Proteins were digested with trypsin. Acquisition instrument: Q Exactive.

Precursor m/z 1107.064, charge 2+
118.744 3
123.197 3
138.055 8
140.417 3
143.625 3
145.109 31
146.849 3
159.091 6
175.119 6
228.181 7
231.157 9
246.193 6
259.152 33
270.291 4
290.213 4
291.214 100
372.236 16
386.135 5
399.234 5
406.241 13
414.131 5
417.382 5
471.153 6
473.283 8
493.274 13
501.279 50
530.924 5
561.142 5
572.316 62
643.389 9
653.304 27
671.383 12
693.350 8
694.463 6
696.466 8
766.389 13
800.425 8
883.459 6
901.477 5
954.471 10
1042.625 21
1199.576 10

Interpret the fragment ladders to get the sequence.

The uncharged mass of the precursor at m/z 1107.064 (2+) is 2212.113 Da.

y series | from C-terminus | start H2O + H+ (19.018):
y1 291.214: +272.196 = K(+144.10)
y2 406.241: +115.027 = D
y3 493.274: +87.033 = S
y4 653.304: +160.030 = C(+57.02)
y5 766.389: +113.085 = L/I
y7 954.471: +188.082 = a gap (could be S + T, in either order)
y 1199.576: +245.105 = residues not identified by this step
From the end of the y ladder to the whole peptide (MH+): 1013.54 = residues not identified by this step

b series, N-terminal end first, starting from the mass of a proton (1.007):
b1 259.152: +258.145 = N with the terminal +144.10
b2 372.236: +113.084 = L/I
b3 501.279: +129.043 = E
b4 572.316: +71.037 = A
b5 671.383: +99.067 = V
b6 800.425: +129.042 = E
b7 901.477: +101.052 = T

Across the two ladders, b 901.477 to the complement of y 1199.576: 113.08 = L/I

Putting the steps together: [iTRAQ4plex]-NLEAVETL<245.105><188.082>LC[Carbamidomethyl]SDK[iTRAQ4plex]. This is not a full sequence. Mass does not tell L from I, so L stands for either.

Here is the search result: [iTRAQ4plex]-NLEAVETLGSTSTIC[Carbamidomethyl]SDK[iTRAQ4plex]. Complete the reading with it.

245.105: GST, 245.101 by calculation
188.082: ST, 188.080 by calculation
Whole peptide: calculated 2212.114 Da, measured 2212.113.

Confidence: 99%
Matched peaks: 145.109 = whole tag, 231.157 = a1, 259.152 = b1, 291.214 = y1, 372.236 = b2, 406.241 = y2, 473.283 = a3, 493.274 = y3, 501.279 = b3, 572.316 = b4, 643.389 = a5, 653.304 = y4, 671.383 = b5, 766.389 = y5, 800.425 = b6, 883.459 = b7-H2O, 901.477 = b7, 954.471 = y7, 1199.576 = y10